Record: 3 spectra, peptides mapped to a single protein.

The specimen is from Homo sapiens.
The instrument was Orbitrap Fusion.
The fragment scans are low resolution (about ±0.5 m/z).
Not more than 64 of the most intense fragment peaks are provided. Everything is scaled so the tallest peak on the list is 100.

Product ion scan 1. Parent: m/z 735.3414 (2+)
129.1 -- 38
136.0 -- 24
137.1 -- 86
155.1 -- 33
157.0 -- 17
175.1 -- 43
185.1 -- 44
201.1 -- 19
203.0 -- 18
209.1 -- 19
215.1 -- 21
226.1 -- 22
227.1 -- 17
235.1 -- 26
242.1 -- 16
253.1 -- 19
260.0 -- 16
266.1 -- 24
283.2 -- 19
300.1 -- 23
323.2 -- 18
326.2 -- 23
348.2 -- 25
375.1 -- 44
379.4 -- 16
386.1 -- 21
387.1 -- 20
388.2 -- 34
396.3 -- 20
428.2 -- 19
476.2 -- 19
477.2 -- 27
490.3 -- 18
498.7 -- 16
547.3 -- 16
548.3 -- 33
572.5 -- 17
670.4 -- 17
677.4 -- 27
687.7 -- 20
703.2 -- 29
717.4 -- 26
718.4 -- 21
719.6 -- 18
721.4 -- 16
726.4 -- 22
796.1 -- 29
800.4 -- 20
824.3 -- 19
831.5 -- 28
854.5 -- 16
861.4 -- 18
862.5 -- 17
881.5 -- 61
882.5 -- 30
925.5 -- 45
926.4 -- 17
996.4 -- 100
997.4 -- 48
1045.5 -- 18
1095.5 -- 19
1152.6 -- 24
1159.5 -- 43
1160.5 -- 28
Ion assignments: y1 = 155.1, y3 = 348.2, y4 = 477.2, y5 = 548.3, y6 = 677.4, y7 = 824.3, y8 = 881.5, y9 = 996.4, y9 2+ = 498.7, y10 = 1095.5, y11 = 1152.6, b2 = 203.0, b4 = 375.1, y1-H2O = 137.1, b2-H2O = 185.1, b3-H2O = 300.1, a2 = 175.1, parent-H2O 2+ = 726.4, y8 13C = 882.5, y9 13C = 997.4
Possible identities:
* DSDGVDGFEAEGK(+8)K(+8) (almost certain, 99%)

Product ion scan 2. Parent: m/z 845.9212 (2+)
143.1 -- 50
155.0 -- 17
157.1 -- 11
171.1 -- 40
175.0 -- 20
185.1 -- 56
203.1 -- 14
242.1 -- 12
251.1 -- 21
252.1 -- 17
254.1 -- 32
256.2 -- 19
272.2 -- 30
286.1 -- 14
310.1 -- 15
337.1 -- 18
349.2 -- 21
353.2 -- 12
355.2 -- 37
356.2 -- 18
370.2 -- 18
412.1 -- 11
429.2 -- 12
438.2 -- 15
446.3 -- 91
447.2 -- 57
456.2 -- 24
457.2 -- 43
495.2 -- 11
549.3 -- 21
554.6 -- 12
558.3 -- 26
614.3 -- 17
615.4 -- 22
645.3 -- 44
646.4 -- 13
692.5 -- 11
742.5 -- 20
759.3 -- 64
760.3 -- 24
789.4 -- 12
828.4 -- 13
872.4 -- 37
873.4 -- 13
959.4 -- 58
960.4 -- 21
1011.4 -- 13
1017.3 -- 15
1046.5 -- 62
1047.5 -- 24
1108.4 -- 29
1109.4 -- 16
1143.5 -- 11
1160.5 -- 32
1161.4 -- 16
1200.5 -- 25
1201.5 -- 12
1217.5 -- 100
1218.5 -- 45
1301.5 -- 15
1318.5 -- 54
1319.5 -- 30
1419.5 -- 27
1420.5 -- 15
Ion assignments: y1 = 155.0, y2 = 256.2, y3 = 370.2, y4 = 457.2, y5 = 558.3, y7 = 759.3, y8 = 872.4, y9 = 959.4, y10 = 1046.5, y11 = 1160.5, y12 = 1217.5, y13 = 1318.5, y14 = 1419.5, b2 = 171.1, b3 = 272.2, y3-NH3 = 353.2, y11-NH3 = 1143.5, y12-NH3 = 1200.5, b3-H2O = 254.1, b4-H2O = 355.2, b5-H2O = 456.2, a2 = 143.1, y6 or b7 = 645.3, y7 13C = 760.3, y8 13C = 873.4, y9 13C = 960.4, y10 13C = 1047.5, y11 13C = 1161.4, y12-NH3 13C = 1201.5, y12 13C = 1218.5, y13 13C = 1319.5, y14 13C = 1420.5
Possible identities:
* GLTTTGNSSLNSTSNTK(+8) (almost certain, 99%)

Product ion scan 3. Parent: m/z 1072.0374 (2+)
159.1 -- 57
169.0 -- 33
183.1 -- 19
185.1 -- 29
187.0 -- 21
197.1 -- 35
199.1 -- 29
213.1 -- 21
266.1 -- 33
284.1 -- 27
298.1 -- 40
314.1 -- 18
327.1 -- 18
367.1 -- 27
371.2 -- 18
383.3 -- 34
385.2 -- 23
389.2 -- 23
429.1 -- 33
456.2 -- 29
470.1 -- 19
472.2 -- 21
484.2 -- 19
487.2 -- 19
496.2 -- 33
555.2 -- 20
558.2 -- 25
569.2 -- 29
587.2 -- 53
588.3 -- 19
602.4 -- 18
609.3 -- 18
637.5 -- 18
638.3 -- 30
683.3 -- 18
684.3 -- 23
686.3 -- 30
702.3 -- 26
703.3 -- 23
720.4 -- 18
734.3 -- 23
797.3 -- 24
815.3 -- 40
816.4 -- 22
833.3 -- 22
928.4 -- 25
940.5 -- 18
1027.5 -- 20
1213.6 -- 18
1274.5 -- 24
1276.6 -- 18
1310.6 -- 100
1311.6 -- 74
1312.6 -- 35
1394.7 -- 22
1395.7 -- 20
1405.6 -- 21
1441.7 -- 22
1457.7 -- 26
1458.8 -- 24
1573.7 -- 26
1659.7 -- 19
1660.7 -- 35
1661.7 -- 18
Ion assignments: y2 = 284.1, y3 = 383.3, y4 = 496.2, y5 = 609.3, y8 = 940.5, y10 = 1213.6, y11 = 1310.6, y12 = 1457.7, y14 = 1659.7, b2 = 197.1, b3 = 298.1, b4 = 484.2, b6 = 686.3, b7 = 833.3, b11 = 1274.5, b12 = 1405.6, y2-H2O = 266.1, b7-H2O = 815.3, a2 = 169.0, a4 = 456.2, y6-H2O or y12-H2O 2+ = 720.4, imm(W) = 159.1, b7-H2O 13C = 816.4, y11 13C = 1311.6, y12 13C = 1458.8
Possible identities:
* VPTWSDFPSWAMELLVEK(+8) (almost certain, 98%)

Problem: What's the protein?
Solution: Zinc finger RNA-binding protein (ZFR, Q96KR1).

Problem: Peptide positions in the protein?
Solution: GLTTTGNSSLNSTSNTK (468-484), VPTWSDFPSWAMELLVEK (936-953), DSDGVDGFEAEGKK (1053-1066).

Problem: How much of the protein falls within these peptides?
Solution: 49 out of 1074 residues (5%).